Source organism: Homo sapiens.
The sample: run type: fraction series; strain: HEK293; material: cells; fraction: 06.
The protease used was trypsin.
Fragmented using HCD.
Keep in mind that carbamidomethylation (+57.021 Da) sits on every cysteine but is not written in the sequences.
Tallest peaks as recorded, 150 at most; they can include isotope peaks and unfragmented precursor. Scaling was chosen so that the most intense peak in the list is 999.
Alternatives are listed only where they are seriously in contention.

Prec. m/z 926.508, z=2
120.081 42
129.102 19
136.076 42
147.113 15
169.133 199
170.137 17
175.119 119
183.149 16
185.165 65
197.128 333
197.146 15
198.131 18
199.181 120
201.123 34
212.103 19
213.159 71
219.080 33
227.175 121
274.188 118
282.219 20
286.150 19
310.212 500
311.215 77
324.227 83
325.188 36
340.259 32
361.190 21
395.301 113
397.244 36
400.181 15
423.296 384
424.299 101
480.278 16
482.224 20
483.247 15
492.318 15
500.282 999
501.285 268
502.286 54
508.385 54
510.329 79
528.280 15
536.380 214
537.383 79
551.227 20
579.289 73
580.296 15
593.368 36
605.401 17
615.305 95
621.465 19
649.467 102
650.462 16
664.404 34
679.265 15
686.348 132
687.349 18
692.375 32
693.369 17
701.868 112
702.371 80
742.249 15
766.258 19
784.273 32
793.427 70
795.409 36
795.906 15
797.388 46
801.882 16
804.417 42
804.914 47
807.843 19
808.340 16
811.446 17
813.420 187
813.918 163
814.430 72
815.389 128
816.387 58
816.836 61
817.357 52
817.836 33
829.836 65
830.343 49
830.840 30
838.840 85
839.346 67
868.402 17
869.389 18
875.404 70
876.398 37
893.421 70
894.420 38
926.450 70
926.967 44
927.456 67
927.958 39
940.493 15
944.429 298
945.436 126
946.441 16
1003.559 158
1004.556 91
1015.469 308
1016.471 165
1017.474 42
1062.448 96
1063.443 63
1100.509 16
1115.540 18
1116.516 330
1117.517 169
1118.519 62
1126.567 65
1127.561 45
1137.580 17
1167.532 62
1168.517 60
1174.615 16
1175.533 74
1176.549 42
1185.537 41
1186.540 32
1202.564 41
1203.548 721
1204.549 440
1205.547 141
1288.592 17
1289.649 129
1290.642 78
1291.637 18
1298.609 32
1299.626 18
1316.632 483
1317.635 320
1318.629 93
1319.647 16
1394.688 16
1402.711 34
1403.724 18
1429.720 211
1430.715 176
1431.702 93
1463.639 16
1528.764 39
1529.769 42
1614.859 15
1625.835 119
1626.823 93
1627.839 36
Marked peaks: 175.119 y1 +R, 274.188 y2 +V, 500.282 y4 +PE, 615.305 y5 +D, 686.348 y6 +A, 815.389 y7 +E, 944.429 y8 +Q(deam), 1015.469 y9 +A, 1116.516 y10 +T, 1203.548 y11 +S, 1316.632 y12 +L, 1429.720 y13 +L, 1625.835 y15 +PV, 813.420 y15++, 227.175 b2 +LL, 324.227 b3 +P, 423.296 b4 +V, 536.380 b5 +L, 649.467 b6 +L, 1185.537 y11-H2O, 1298.609 y12-H2O, 804.417 y15-H2O++, 804.914 y15-NH3++, 199.181 a2, 395.301 a4, 508.385 a5, 621.465 a6, 169.133 PV-CO internal, 185.165 VL-CO internal, 197.128 PV internal, 201.123 LS internal, 213.159 VL internal, 310.212 LPV internal, 510.329 PVLLS internal, 170.137 PV-CO internal isotope, 198.131 PV internal isotope, 311.215 LPV internal isotope, 424.299 b4 isotope, 501.285 y4 isotope, 502.286 y4 2nd isotope, 537.383 b5 isotope, 687.349 y6 isotope, 813.918 y15++ isotope, 816.387 y7 isotope, 945.436 y8 isotope, 946.441 y8 2nd isotope, 1016.471 y9 isotope, 1017.474 y9 2nd isotope, 1117.517 y10 isotope, 1118.519 y10 2nd isotope, 1186.540 y11-H2O isotope, 1204.549 y11 isotope, 1205.547 y11 2nd isotope, 1317.635 y12 isotope, 1318.629 y12 2nd isotope, 1430.715 y13 isotope
Best match: LLPVLLSTAQ(deam)EADPEVR (0.99)
Modified residues: deamidation on Q10; Share of listed intensity explained: 72%; Cleavages seen: 14 of 16; Source protein: Importin-4 (IPO4, Q8TEX9)